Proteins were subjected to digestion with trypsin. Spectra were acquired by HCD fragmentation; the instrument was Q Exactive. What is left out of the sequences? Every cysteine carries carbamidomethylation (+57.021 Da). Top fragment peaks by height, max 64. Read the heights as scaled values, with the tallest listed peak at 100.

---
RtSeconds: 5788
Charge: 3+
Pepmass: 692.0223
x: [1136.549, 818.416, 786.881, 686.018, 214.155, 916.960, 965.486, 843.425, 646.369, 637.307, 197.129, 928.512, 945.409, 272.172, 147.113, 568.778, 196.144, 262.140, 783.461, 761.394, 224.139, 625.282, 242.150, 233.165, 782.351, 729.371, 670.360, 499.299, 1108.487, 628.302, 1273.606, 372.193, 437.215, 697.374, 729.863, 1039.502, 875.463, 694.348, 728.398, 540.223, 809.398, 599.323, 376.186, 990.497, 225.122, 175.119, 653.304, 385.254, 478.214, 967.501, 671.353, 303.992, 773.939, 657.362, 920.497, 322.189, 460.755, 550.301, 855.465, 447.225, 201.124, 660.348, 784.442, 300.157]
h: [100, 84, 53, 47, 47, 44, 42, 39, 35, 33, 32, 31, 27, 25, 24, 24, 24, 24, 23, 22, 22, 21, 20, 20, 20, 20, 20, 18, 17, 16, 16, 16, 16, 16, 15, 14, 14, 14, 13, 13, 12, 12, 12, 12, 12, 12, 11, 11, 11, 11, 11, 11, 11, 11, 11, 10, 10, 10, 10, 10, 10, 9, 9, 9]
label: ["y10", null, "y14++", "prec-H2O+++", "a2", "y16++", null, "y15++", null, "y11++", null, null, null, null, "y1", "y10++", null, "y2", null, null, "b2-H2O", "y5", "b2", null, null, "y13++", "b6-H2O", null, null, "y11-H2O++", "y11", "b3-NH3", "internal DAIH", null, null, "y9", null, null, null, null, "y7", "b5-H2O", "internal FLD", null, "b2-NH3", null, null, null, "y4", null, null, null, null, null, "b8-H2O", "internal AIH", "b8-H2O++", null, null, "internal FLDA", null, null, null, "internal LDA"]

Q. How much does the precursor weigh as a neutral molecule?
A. Applying (m/z − 1.00728) × 3 yields 2073.045 Da.

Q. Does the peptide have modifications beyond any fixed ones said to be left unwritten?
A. No.

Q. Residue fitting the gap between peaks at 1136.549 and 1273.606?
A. The residue matching the gap of 137.057 is histidine (H), residue mass 137.059.

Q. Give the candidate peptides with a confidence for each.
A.
1. QLFLDAIHPTEAIFSEDK	99%
Probable co-eluting peptide: VDGHTLASSNTDFAFSLYK, 3+, precursor 691.67. Ions: y5 657.36, b7 694.35, y6 728.40, y7 875.46, y8 990.50